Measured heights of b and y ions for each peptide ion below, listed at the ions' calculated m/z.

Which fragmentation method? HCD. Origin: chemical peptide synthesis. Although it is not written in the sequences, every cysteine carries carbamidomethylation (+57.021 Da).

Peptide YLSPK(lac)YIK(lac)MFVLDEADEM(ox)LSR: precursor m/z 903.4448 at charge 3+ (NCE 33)
175.1190;100 = y1
262.1510;41 = y2
277.1547;42 = b2
364.1867;22 = b3
375.2350;10 = y3
461.2395;57 = b4
522.2704;11 = y4
569.3132;34 = b8++
651.3130;28 = y5
661.3555;37 = b5
766.3400;38 = y6
814.4438;13 = b12++
824.4189;31 = b6
837.3771;42 = y7
936.4786;21 = b14++
937.5029;57 = b7
966.4197;35 = y8
1081.4467;77 = y9
1137.6190;38 = b8
1194.5306;70 = y10
1268.6595;36 = b9
1293.5991;22 = y11
1571.7080;13 = y13

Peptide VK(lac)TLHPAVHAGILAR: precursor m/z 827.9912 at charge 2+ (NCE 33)
175.1190;11 = y1
246.1561;1 = y2
300.1918;13 = b2
359.2401;1 = y3
369.2245;1 = y7++
401.2395;16 = b3
454.2773;1 = y9++
502.8036;6 = y10++
514.3235;4 = b4
529.3456;2 = y5
571.3331;7 = y11++
600.3828;3 = y6
627.8751;1 = y12++
651.3824;15 = b5
678.3989;4 = y13++
737.4417;8 = y7
748.4352;1 = b6
778.4570;3 = y14++
819.4723;4 = b7
836.5101;3 = y8
907.5472;6 = y9
918.5407;3 = b8
1004.6000;100 = y10
1055.5996;1 = b9
1126.6367;1 = b10
1141.6589;18 = y11
1254.7429;4 = y12
1296.7423;1 = b12
1355.7906;7 = y13

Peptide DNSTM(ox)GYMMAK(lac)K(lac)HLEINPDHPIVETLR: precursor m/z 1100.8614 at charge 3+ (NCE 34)
175.1190;20 = y1
230.0771;32 = b2
317.1092;12 = b3
389.2507;15 = y3
518.2933;8 = y4
588.8222;11 = y10++
617.3617;14 = y5
730.4457;10 = y6
827.4985;100 = y7
891.9785;14 = y15++
964.5574;79 = y8
992.0366;12 = y16++
1127.6132;12 = y18++
1176.6372;45 = y10
1290.6801;28 = y11
1403.7642;15 = y12
1532.8068;16 = y13
1645.8907;17 = y14

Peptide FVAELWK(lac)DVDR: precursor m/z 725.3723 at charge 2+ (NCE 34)
175.1190;100 = y1
247.1441;33 = b2
290.1459;14 = y2
389.2143;18 = y3
447.2238;11 = b4
504.2412;12 = y4
704.3574;21 = y5
890.4366;44 = y6
1003.5207;28 = y7
1132.5634;18 = y8
1203.6005;68 = y9

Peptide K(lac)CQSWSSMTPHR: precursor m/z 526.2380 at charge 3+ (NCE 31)
156.5926;2 = y2++
175.1190;60 = y1
205.1190;20 = y3++
255.6428;5 = y4++
288.6259;3 = b4++
312.1779;10 = y2
364.6790;3 = y6++
409.2306;100 = y3
489.2126;5 = b3
510.2783;64 = y4
544.7507;3 = y9++
641.3188;28 = y5
728.3508;45 = y6
815.3829;24 = y7
1001.4622;2 = y8

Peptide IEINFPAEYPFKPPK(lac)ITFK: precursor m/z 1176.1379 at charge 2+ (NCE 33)
147.1128;9 = y1
243.1339;47 = b2
294.1812;5 = y2
356.2180;6 = b3
395.2289;22 = y3
470.2609;14 = b4
508.3130;22 = y4
617.3293;10 = b5
805.4818;6 = y6
867.9769;7 = y14++
902.5346;100 = y7
1030.6295;6 = y8
1274.7507;31 = y10
1437.8141;11 = y11
1449.7413;6 = b12
1637.8938;6 = y13
1734.9465;17 = y14